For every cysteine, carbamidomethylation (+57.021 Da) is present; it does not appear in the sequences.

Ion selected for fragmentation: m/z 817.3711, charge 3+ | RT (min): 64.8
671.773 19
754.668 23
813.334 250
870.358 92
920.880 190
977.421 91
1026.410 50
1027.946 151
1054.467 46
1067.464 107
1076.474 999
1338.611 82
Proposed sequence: GLQPTLTNPGECRPN[Deamidated]FTCACR - 80%
Measured neutral mass: 2449.091 Da
Peaks accounted for:
| m/z | ion |
|---|---|
| 671.773 | y10(2+) |
| 813.334 | y13(2+) |
| 870.358 | y14(2+) |
| 920.880 | y15(2+) |
| 977.421 | y16(2+) |
| 1026.410 | y8 |
| 1027.946 | y17(2+) |
| 1067.464 | y18-H2O(2+) |
| 1076.474 | y18(2+) |

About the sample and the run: Biological source: Homo sapiens. Experimental condition: clinical group: ovarian cancer metastasis; extract: ECM enrichment, urea solubilization, trypsin digest. Enzymatic digestion was performed using trypsin. Run on Q Exactive.